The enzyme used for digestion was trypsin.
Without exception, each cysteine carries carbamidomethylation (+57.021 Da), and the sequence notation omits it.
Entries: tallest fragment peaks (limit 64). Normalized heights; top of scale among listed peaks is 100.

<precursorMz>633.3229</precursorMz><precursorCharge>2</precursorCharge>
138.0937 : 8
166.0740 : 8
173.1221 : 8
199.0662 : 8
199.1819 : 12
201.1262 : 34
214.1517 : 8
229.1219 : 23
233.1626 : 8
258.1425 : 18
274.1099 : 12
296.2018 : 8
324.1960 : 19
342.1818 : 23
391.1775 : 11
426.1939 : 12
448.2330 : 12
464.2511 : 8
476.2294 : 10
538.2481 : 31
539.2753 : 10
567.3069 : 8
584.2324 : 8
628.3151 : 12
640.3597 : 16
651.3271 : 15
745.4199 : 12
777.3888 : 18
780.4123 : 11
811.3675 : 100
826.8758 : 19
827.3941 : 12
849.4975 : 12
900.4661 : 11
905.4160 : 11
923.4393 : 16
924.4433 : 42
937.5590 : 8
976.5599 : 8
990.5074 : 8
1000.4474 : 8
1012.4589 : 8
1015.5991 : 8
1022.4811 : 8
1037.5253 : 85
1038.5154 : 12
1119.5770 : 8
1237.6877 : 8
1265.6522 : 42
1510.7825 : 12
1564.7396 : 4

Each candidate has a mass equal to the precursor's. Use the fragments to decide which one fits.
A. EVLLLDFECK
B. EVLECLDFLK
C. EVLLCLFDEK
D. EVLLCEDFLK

Candidate C: EVLLCLFDEK. Count the b and y ions that match: 5 for A, 4 for B, 9 for C and 6 for D.

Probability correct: 0.99
Fragment ions: 391.1775 is y3 +DEK, 538.2481 is y4 +F, 651.3271 is y5 +L, 811.3675 is y6 +C, 924.4433 is y7 +L, 1037.5253 is y8 +L, 229.1219 is b2 +EV, 990.5074 is b8, 1119.5770 is b9 +E, 258.1425 is y2-H2O, 324.1960 is b3-H2O, 201.1262 is a2, 1265.6522 is parent, 1038.5154 is y8 M+1